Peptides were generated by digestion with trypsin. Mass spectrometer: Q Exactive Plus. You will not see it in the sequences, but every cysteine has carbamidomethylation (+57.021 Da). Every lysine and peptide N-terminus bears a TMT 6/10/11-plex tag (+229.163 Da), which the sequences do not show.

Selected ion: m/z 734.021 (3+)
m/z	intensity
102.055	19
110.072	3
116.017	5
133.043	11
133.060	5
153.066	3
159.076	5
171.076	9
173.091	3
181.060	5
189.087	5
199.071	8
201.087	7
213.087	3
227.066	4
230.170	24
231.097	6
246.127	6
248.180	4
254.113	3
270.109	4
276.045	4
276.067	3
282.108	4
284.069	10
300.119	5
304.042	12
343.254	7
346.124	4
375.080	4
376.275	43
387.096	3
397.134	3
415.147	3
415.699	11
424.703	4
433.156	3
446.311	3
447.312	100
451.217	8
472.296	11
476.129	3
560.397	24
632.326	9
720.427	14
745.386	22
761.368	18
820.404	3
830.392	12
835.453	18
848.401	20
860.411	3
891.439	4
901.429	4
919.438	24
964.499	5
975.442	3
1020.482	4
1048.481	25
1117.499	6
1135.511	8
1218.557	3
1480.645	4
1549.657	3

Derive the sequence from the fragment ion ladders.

The neutral mass is 2199.041 Da for the 3+ precursor at m/z 734.021.

Stepping through the y ions from the C-terminus, beginning from water plus a proton (19.018):
y1 376.275: +357.257 = K(+229.16)
y2 447.312: +71.037 = A
y3 560.397: +113.085 = L/I
y4 720.427: +160.030 = C(+57.02)
y5 835.453: +115.026 = D
y6 964.499: +129.046 = E
Step from the final y ion to the whole peptide (MH+): 1235.55 = a gap, not read here

The b series is read from the N-terminus and starts from a proton (1.007):
b1 343.254: +342.247 = L/I with the terminal +229.16
b2 472.296: +129.042 = E
b3 632.326: +160.030 = C(+57.02)
b4 761.368: +129.042 = E
b5 848.401: +87.033 = S
b6 919.438: +71.037 = A
b7 1048.481: +129.043 = E
b8 1135.511: +87.030 = S

Between the cleavages of b 1135.511 and y 964.499, by the precursor mass: 101.05 = T

Matched peptide: IECESAESTEDCIAK. Calculated mass: 2199.044 Da. Note that the steps do not separate L from I.

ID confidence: 99%
Fragment ions: {"376.275": "y1", "447.312": "y2", "560.397": "y3", "720.427": "y4", "835.453": "y5", "964.499": "y6", "343.254": "b1", "472.296": "b2", "632.326": "b3", "761.368": "b4", "848.401": "b5", "919.438": "b6", "1048.481": "b7", "1135.511": "b8", "830.392": "b5-H2O", "901.429": "b6-H2O", "1117.499": "b8-H2O", "1218.557": "b9-H2O", "820.404": "a5", "891.439": "a6", "1020.482": "a7", "159.076": "int SA", "171.076": "int ST-H2O", "173.091": "int AE-CO", "189.087": "int ST", "201.087": "int AE", "213.087": "int TE-H2O", "231.097": "int TE", "276.067": "int DC", "346.124": "int TED", "433.156": "int STED", "102.055": "immonium E", "133.043": "immonium C(cam)", "230.170": "tag ion"}